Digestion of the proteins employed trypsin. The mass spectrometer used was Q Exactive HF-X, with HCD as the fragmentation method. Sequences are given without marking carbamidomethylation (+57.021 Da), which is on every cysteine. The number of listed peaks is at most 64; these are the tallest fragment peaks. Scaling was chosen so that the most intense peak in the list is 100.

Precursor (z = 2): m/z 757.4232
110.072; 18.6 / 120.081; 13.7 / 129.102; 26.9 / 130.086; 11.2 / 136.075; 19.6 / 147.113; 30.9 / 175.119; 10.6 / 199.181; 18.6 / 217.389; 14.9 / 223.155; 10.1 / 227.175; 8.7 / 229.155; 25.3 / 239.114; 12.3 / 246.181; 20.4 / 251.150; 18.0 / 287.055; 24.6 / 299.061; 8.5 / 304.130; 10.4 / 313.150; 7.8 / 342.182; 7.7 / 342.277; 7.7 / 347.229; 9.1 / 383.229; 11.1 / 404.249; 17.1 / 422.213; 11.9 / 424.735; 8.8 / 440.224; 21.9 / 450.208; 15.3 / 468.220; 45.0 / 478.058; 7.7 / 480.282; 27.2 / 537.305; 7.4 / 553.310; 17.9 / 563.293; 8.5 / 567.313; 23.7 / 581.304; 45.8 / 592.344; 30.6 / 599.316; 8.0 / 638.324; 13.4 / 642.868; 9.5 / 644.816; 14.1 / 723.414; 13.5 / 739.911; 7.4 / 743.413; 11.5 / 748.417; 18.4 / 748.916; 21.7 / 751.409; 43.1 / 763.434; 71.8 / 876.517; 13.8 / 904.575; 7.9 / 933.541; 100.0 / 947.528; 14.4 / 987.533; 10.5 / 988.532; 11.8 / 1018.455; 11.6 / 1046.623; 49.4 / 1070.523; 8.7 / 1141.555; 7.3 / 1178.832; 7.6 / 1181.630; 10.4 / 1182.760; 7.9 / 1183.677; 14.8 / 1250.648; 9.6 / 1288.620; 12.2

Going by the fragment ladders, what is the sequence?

For the precursor at m/z 757.4232 in charge state 2+, the neutral mass is 1512.832 Da.

Series: y; read from: C-terminus; start: water plus a proton (19.018):
y1 147.113: +128.095 = K
y2 246.181: +99.068 = V
y3 347.229: +101.048 = T
y4 404.249: +57.020 = G
y5 567.313: +163.064 = Y
y7 763.434: +196.121 = perhaps P + V (order unknown)
y8 876.517: +113.083 = L/I
y9 933.541: +57.024 = G
y10 1046.623: +113.082 = L/I
y11 1183.677: +137.054 = H
From the final y ion to the whole peptide (MH+): 330.16 = a stretch of undetermined residues

With a proton (1.007) as the starting point, the b ladder from the N-terminus reads:
b 468.220: +467.213 = a stretch of undetermined residues
b 581.304: +113.084 = L/I
b 638.324: +57.020 = G
b 751.409: +113.085 = L/I
b 947.528: +196.119 = perhaps P + V (order unknown)

From these steps alone: <330.16>HLGL<196.119>YGTVK. L stands for leucine or isoleucine, which have the same mass.

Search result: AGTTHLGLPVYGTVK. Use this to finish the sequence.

330.16: AGTT, 330.154 by calculation
196.119: PV, 196.121 by calculation
The whole peptide comes to 1512.830 Da, against 1512.832 measured.

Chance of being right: 99%
Identified fragments: 147.113 = y1, 246.181 = y2, 347.229 = y3, 404.249 = y4, 567.313 = y5, 763.434 = y7, 876.517 = y8, 933.541 = y9, 1046.623 = y10, 1183.677 = y11, 592.344 = y11^2, 642.868 = y12^2, 468.220 = b5, 581.304 = b6, 638.324 = b7, 751.409 = b8, 424.735 = b9^2, 947.528 = b10, 129.102 = y1-18, 130.086 = y1-17, 229.155 = y2-17, 313.150 = b4-18, 450.208 = b5-18, 563.293 = b6-18, 1250.648 = b13-18, 440.224 = a5, 553.310 = a6, 723.414 = a8, 748.417 = parent-18^2, 223.155 = int HL-28, 239.114 = int TH, 251.150 = int HL, 110.072 = Imm-H, 136.075 = Imm-Y, 748.916 = parent-18^2 iso1